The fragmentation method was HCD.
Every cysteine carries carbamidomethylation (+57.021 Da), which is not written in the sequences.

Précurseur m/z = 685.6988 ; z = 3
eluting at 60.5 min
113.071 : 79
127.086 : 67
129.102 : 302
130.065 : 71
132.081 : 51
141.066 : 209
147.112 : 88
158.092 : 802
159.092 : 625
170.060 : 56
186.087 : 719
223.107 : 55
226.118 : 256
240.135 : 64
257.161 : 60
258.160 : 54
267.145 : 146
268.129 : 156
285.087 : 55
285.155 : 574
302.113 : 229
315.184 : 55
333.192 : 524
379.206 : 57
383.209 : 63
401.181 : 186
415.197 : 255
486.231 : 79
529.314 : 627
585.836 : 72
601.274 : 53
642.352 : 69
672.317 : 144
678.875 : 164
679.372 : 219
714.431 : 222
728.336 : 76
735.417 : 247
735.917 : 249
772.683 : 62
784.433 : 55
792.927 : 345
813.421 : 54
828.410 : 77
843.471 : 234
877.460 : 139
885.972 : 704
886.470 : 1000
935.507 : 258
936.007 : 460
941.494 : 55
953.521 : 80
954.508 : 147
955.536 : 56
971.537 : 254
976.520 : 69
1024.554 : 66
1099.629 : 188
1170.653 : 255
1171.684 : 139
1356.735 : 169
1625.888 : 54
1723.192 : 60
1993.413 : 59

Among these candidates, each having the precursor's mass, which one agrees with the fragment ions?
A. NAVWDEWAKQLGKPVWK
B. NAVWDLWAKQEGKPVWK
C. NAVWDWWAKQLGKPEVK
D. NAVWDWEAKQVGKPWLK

Pick B, NAVWDLWAKQEGKPVWK.

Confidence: 0.99
Annotation:
886.470,y_14(2+) isotope
158.092,a_2
186.087,b_2
885.972,y_14(2+)
529.314,y_4
159.092,immonium W
285.155,b_3
333.192,y_2
936.007,y_15(2+) isotope
792.927,y_13(2+)
129.102,y_1-H2O
935.507,y_15(2+)
415.197,internal WDL
1170.653,y_10
971.537,y_8
735.917,y_12(2+) isotope
735.417,y_12(2+)
843.471,y_7
302.113,internal WD
714.431,y_6
679.372,y_11(2+) isotope
1099.629,y_9
401.181,internal VWD
1356.735,y_11
678.875,y_11(2+)
268.129,b_3-NH3
954.508,y_8-NH3
267.145,b_3-H2O
877.460,y_14-NH3(2+)
147.112,y_1
953.521,y_8-H2O
486.231,internal DLWA
585.836,y_10(2+)
383.209,internal PVW
257.161,a_3
315.184,y_2-H2O
601.274,internal WDLW